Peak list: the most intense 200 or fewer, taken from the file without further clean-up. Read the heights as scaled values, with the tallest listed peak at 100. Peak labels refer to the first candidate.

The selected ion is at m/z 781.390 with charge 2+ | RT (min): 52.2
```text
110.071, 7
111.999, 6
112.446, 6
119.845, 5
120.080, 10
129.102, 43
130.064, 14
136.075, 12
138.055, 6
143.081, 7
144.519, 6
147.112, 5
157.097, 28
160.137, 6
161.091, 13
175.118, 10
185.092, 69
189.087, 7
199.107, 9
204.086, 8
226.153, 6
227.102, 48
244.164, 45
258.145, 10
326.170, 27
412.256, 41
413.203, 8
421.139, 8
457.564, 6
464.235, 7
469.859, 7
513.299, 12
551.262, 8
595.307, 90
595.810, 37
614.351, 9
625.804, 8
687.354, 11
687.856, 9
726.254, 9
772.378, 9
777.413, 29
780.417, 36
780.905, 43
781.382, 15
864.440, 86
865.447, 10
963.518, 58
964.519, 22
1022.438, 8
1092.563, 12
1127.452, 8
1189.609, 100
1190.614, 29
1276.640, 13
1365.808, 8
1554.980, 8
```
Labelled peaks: 129.102: y1-H2O+, 136.075: Imm-Y, 147.112: y1+, 157.097: int. SP-CO, 161.091: a2+, 185.092: int. SP, 189.087: b2+, 199.107: int. TP, 226.153: y2-H2O+, 227.102: int. PE, 244.164: y2+, 258.145: a3+, 326.170: int. PEV, 412.256: y4+, 413.203: int. SPEV, 513.299: y5+, 595.307: y11++, 595.810: y11++ iso1, 614.351: y6+, 687.354: y13++, 687.856: y13++ iso1, 772.378: precursor-H2O++, 777.413: y7+, 864.440: y8+, 865.447: y8+ iso1, 963.518: y9+, 964.519: y9+ iso1, 1092.563: y10+, 1189.609: y11+, 1190.614: y11+ iso1, 1276.640: y12+
Ranking:
- TSPSPEVSYTTPAPK (99%)
Modified residues: none; Molecular formula: C69H108N16O25; Monoisotopic mass: 1560.7672 Da; Intensity explained: 77%; Bonds covered: 12 of 14; From protein: Target of Nesh-SH3 (ABI3BP, Q7Z7G0); Neutral mass: 1560.765 Da

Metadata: The biological source of the sample is Homo sapiens. Recorded for this sample: material: saphenous vein tissue; clinical group: normal saphenous vein; extract: 4 M guanidine hydrochloride extract. Digestion protease: trypsin. The technique used to fragment the peptides was HCD.